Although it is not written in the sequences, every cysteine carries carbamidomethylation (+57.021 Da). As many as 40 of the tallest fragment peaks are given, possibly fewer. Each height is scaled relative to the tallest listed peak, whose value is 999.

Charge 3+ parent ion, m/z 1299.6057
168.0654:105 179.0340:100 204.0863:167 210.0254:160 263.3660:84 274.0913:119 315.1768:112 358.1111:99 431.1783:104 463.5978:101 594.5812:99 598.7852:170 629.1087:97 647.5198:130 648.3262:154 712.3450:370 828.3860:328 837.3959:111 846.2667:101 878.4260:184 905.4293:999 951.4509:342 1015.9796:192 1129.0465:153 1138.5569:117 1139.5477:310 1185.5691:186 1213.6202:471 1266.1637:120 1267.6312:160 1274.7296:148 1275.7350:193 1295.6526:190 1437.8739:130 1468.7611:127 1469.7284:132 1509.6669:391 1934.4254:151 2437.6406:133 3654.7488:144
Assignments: {"y12": 1509.6669, "b3 +ASR": 315.1768, "b8": 905.4293, "b10 +PH": 1139.5477, "b11++ +G": 598.7852, "b12 +V": 1295.6526, "b12++": 648.3262, "b13++ +Q": 712.3450, "b15++ +YS": 837.3959, "b17++ +VE": 951.4509, "b15-H2O++": 828.3860, "b16-NH3++": 878.4260, "b21-H2O++": 1129.0465, "b22-H2O++": 1185.5691, "a12": 1267.6312}
Sequence: ASRPFSMQPHGVQYSVEQSGTLYYNELEESYTAK, probability 0.90
Elemental formula: C172H254N44O58S; Calculated mass: 3895.7999 Da; Mass error: -1.2 ppm; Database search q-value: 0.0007; From protein: ferroxidase (cp, A0A1S3KL83); Position in protein: 511-544; Protein's organism: Salmo salar; Order taken from the database: A1-R3, P4-Q8, P9-H10, Y14-S15, V16-E17, Q18-L22, Y23-K34

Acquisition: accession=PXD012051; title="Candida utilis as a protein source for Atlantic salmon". The sample originates from Salmo salar. Atlantic salmon were fed a fishmeal control diet or diets with soybean meal and/or Candida utilis yeast to study distal intestine responses and plasma proteome changes. Plasma from four fish per diet (fishmeal, soybean meal, soybean meal plus 200 g/kg C. utilis, fishmeal plus 200 g/kg C. utilis) was sampled after 30 days of feeding and analysed by label-free proteomics. Sample conditions: material: blood plasma. The peptides result from digestion with trypsin. Instrument = Q Exactive.